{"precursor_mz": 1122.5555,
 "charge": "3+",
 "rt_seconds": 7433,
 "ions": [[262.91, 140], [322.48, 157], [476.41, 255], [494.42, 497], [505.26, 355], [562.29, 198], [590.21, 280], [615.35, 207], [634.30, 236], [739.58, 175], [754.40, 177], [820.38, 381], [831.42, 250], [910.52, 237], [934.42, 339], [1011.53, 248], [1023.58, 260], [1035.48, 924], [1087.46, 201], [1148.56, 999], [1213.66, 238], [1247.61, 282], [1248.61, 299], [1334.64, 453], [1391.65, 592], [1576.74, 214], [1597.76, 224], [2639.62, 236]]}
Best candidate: EALPFGTVLTLAATGSEMNAGSVITNWETQEK (90%)
Elemental formula: C147H233N37O51S; Precursor mass error: -1.5 ppm; Intensity explained: 66%; Bond coverage: 11 of 31; From protein: YugJ (BATR1942_13530, A0ABN3ZCA4); Residues: 129-160; Protein's organism: Bacillus atrophaeus; Precursor neutral mass: 3364.645 Da
Peaks accounted for: 505.26 [y(4)], 634.30 [y(5) +E], 820.38 [y(6) +W], 934.42 [y(7) +N], 1035.48 [y(8) +T], 1148.56 [y(9) +I], 1247.61 [y(10) +V], 1334.64 [y(11) +S], 1391.65 [y(12) +G], 1576.74 [y(14) +NA], 1213.66 [b(12)], 910.52 [b(9)-H2O], 1011.53 [b(10)-H2O], 615.35 [PFGTVL internal], 1248.61 [y(10) 13C]

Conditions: The sample was prepared from Bacillus atrophaeus ATCC 9372. Recorded for this sample: strain: ATCC 9372; material: spores; extract: SDS-PAGE single band, trypsin digest. The proteins were cleaved with trypsin. Instrument: Q Exactive HF.